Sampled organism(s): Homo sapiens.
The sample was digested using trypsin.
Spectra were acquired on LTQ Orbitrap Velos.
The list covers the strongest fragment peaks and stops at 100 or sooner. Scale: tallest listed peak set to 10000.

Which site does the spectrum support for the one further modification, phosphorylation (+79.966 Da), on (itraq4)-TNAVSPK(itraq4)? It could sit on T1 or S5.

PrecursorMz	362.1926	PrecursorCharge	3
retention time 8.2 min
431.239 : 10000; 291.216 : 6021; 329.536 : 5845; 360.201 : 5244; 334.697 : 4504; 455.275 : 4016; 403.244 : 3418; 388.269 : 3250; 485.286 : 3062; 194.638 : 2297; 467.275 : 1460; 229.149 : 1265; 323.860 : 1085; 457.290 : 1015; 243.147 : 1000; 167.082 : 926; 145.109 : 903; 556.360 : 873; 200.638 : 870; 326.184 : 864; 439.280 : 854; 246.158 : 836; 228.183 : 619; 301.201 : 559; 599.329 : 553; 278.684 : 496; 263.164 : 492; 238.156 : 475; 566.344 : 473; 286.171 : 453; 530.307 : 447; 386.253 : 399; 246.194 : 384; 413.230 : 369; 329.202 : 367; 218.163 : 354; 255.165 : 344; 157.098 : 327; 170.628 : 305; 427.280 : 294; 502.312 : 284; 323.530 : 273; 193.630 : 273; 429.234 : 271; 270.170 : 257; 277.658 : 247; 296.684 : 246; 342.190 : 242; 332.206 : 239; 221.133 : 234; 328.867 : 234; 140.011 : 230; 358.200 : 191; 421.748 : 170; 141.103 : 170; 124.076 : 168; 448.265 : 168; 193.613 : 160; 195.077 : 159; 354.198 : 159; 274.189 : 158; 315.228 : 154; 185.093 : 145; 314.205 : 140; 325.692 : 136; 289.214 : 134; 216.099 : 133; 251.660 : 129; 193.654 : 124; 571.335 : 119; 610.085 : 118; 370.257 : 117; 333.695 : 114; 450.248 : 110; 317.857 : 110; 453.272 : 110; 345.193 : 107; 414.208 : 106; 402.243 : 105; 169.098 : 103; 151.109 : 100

The ions b1 at 246.158, b2 at 360.201 and b3 at 431.239 fit S5 and not T1. Result: site S5, (itraq4)-TNAVS(ph)PK(itraq4).

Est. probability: 99%
Matched peaks:
mz,ion
291.22,y1
388.27,y2
194.64,y2²⁺
246.16,b1
360.20,b2
431.24,b3
530.31,b4
274.19,y1-NH3
370.26,y2-H2O
457.29,y3-H3PO4
229.15,y3-H3PO4²⁺
556.36,y4-H3PO4
278.68,y4-H3PO4²⁺
314.21,y5-H3PO4²⁺
342.19,b2-H2O
413.23,b3-H2O
414.21,b3-NH3
599.33,b5-H3PO4
218.16,a1
332.21,a2
403.24,a3
502.31,a4
329.54,precursor-H3PO4³⁺
145.11,intact tag